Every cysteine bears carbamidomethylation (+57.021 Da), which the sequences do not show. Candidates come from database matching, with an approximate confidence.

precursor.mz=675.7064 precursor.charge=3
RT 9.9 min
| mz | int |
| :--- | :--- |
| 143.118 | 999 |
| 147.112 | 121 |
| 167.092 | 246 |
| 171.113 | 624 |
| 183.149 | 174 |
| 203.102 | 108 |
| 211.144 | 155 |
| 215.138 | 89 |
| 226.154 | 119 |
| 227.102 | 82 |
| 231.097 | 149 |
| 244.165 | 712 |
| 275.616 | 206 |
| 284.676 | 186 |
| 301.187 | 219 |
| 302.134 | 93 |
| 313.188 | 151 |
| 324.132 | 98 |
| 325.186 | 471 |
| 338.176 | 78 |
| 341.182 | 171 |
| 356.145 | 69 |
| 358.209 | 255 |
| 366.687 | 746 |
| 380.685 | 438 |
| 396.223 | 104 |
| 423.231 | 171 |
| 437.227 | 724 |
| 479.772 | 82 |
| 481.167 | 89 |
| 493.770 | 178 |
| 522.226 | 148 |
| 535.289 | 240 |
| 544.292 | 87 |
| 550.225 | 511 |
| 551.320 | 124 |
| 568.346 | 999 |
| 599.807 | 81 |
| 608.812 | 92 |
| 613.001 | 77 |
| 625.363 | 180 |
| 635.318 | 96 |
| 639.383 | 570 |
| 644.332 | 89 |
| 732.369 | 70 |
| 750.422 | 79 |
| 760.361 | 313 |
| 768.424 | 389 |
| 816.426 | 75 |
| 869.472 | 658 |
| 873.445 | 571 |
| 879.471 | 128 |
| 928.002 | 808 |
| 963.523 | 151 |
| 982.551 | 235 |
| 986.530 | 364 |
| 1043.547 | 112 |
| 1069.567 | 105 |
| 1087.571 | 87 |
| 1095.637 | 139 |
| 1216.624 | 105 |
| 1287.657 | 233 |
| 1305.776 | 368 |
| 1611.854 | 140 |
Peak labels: none made
Top candidate: not identified

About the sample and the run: Enzyme used for proteolysis: trypsin. MS used: Q Exactive HF.